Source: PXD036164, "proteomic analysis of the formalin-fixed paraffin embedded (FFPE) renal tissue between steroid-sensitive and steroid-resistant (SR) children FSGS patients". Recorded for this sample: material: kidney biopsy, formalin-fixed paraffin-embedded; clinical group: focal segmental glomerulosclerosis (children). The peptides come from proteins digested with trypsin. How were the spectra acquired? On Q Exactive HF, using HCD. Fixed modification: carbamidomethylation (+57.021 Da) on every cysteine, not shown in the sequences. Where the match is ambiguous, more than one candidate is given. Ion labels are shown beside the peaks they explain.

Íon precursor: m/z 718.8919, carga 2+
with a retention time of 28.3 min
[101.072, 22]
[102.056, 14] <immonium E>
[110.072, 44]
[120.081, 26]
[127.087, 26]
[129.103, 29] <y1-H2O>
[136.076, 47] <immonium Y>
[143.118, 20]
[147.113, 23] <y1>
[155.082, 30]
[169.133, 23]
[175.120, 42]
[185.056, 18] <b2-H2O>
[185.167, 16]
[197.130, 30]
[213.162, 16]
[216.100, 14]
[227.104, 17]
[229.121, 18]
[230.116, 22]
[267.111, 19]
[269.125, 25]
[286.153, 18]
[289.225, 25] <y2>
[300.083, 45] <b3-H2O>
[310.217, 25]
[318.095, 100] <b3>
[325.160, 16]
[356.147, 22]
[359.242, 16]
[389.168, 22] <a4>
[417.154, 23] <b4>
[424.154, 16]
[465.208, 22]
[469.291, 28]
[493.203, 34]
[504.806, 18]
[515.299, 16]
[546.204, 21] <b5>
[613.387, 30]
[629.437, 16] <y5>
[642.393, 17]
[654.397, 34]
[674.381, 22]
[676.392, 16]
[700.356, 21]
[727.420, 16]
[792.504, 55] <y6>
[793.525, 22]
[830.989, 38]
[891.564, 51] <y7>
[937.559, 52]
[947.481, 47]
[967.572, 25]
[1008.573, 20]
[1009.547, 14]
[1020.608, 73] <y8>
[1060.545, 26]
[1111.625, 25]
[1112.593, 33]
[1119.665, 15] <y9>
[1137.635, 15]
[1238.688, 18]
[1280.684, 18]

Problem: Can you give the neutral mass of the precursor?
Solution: Evaluating 2 × (m/z − 1.00728) gives 1435.769 Da.

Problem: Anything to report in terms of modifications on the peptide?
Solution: Yes; methylation on K11.

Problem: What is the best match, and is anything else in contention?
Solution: {"DSDVEVYNIIK[Methyl]K": 0.90}